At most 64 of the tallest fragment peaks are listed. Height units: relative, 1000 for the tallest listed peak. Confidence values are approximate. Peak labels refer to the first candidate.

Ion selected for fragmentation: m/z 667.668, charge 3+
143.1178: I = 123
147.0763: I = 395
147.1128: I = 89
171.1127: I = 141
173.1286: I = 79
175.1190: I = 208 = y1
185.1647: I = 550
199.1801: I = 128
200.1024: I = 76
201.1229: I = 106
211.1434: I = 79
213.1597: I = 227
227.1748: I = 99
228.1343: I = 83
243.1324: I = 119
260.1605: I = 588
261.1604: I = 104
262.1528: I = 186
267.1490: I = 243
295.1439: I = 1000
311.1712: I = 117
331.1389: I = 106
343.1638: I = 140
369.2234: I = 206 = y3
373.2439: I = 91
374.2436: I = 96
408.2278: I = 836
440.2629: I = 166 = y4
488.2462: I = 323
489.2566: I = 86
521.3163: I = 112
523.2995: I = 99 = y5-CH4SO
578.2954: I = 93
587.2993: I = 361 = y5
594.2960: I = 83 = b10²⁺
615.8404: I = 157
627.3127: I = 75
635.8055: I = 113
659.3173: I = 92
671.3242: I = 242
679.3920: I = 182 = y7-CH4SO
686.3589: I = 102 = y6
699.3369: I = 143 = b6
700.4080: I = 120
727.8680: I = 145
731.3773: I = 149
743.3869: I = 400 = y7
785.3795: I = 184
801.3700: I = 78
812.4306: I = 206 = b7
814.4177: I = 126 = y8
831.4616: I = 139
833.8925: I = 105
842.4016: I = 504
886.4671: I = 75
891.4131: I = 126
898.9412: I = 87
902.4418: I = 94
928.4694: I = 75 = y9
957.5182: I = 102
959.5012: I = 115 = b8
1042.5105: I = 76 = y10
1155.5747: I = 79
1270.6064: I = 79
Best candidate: YGHLDLLFNNAGVM(+15.99)APPR
Certainty: 90%
Other contenders: nothing close
Mods: oxidation on M14
Cleavages seen: 11 of 17
Neutral mass: 1999.982 Da

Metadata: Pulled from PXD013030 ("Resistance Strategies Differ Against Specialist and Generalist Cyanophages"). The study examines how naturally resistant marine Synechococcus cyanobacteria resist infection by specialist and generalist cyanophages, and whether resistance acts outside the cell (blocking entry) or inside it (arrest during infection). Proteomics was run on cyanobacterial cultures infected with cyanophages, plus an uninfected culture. Sample details: organism: Synechococcus; treatment: uninfected. Proteolytic enzyme: trypsin. The measurements used Q Exactive as the mass spectrometer and HCD for fragmentation.